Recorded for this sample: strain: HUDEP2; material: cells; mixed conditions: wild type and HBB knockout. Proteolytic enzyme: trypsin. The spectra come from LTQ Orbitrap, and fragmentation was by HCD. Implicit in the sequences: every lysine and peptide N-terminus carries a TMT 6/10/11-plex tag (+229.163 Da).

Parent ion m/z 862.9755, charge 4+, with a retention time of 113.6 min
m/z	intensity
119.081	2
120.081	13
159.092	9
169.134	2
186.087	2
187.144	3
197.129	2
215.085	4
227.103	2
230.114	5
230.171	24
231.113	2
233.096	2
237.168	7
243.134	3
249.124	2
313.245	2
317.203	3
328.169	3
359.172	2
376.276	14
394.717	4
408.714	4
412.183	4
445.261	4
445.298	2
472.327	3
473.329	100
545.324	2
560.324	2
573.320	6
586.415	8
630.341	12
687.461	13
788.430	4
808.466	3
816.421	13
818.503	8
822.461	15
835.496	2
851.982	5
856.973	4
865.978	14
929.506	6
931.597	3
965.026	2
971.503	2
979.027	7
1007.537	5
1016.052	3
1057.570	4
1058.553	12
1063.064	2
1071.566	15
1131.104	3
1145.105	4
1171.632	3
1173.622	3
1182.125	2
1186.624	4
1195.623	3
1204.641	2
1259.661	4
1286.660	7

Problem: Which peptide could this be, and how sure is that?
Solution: SQQGWLEIDKSPEGQFTQLMTLPK - 0.99

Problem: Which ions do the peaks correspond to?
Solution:
mz,ion
376.28,y1 +K
473.33,y2 +P
237.17,y2^2+
586.42,y3 +L
687.46,y4 +T
818.50,y5 +M
317.20,b1 +S
445.26,b2 +Q
573.32,b3 +Q
630.34,b4 +G
816.42,b5 +W
929.51,b6 +L
1058.55,b7 +E
1171.63,b8 +I
1286.66,b9 +D
822.46,b10^2+ +K
865.98,b11^2+ +S
979.03,b13^2+ +PE
1007.54,b14^2+ +G
1071.57,b15^2+ +Q
1145.11,b16^2+ +F
1195.62,b17^2+ +T
1259.66,b18^2+ +Q
856.97,b11-18^2+
1186.62,b17-18^2+
545.32,a3
788.43,a5
186.09,internal-QG
215.09,internal-MT-18
227.10,internal-PE
230.11,internal-TQ
231.11,internal-FT-18
233.10,internal-MT
243.13,internal-LE
249.12,internal-FT
412.18,internal-PEGQ
445.30,internal-KS
560.32,internal-DKS
120.08,F immonium
159.09,W immonium
230.17,tag ion

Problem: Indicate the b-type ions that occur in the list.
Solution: b1, b2, b3, b4, b5, b6, b7, b8, b9, b10, b11, b13, b14, b15, b16, b17 and b18.